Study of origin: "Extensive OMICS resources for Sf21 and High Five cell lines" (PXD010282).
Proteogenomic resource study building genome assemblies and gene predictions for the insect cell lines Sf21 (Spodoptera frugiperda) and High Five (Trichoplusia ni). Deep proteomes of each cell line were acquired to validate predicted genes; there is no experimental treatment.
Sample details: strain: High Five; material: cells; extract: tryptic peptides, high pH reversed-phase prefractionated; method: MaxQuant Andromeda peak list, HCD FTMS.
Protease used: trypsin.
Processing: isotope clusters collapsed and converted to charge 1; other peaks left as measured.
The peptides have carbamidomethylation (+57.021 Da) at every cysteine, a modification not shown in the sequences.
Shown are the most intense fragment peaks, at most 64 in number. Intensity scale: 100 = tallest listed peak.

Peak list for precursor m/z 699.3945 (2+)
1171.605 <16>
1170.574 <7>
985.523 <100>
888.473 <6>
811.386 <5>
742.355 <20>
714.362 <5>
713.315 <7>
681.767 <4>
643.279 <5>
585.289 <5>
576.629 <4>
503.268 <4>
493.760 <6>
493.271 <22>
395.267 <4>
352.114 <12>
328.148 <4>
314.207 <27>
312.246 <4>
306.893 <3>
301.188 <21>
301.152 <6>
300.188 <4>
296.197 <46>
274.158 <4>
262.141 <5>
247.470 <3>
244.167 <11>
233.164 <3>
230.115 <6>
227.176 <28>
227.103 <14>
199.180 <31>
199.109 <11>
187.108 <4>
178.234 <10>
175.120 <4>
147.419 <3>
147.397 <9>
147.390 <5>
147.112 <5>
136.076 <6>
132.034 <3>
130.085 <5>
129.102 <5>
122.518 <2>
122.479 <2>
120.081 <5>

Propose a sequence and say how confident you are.
IISVPGGSLACVPK
Match confidence: very strong

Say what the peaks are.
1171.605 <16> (y12)
1170.574 <7> (?)
985.523 <100> (y10)
888.473 <6> (y9)
811.386 <5> (?)
742.355 <20> (?)
714.362 <5> (?)
713.315 <7> (?)
681.767 <4> (?)
643.279 <5> (?)
585.289 <5> (?)
576.629 <4> (?)
503.268 <4> (y4)
493.760 <6> (?)
493.271 <22> (?)
395.267 <4> (b4-H2O)
352.114 <12> (?)
328.148 <4> (?)
314.207 <27> (b3)
312.246 <4> (?)
306.893 <3> (?)
301.188 <21> (?)
301.152 <6> (?)
300.188 <4> (?)
296.197 <46> (b3-H2O)
274.158 <4> (?)
262.141 <5> (?)
247.470 <3> (?)
244.167 <11> (y2)
233.164 <3> (?)
230.115 <6> (?)
227.176 <28> (b2)
227.103 <14> (?)
199.180 <31> (a2)
199.109 <11> (?)
187.108 <4> (internal SV)
178.234 <10> (?)
175.120 <4> (?)
147.419 <3> (?)
147.397 <9> (?)
147.390 <5> (?)
147.112 <5> (y1)
136.076 <6> (?)
132.034 <3> (?)
130.085 <5> (y1-NH3)
129.102 <5> (y1-H2O)
122.518 <2> (?)
122.479 <2> (?)
120.081 <5> (?)